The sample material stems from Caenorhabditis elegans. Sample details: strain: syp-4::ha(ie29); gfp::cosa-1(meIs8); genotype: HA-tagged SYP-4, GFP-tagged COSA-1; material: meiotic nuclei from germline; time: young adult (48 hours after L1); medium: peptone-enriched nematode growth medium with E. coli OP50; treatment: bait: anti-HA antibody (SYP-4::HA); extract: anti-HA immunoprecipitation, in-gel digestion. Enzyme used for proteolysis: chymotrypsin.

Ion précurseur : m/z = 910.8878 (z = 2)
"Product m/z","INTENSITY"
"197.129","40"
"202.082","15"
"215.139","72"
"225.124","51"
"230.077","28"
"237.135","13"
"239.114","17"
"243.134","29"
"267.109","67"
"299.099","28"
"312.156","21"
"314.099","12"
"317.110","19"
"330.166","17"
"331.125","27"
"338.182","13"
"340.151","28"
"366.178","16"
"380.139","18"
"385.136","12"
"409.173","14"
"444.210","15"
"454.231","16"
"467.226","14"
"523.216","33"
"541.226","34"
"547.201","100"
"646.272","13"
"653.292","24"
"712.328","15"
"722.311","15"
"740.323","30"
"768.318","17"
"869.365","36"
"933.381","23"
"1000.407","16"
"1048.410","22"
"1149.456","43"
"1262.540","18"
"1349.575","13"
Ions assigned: {"547.201": "y4+", "646.272": "y5+", "933.381": "y8+", "1048.410": "y9+", "1149.456": "y10+", "1262.540": "y11+", "1349.575": "y12+", "243.134": "b2+", "225.124": "b2-H2O+", "340.151": "b3-H2O+", "541.226": "b5-H2O+", "215.139": "a2+", "330.166": "a3+", "202.082": "internal NS", "230.077": "internal DN", "237.135": "internal VH", "239.114": "internal HE-CO", "267.109": "internal HE", "299.099": "internal DNS-H2O", "317.110": "internal DNS", "338.182": "internal TVH", "366.178": "internal VHE", "467.226": "internal ETVH"}
Top hit: ELDNSLTDGETVHEMM 99%
Modifications: none | Elemental formula: C73H117N19O31S2 | Explained intensity: 66% | Cleavages seen: 8 of 15 | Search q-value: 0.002 | Termini: one end was not made by the enzyme | Order not shown by the fragments: E1-L2, D3-N4, G9-T11, H13-M16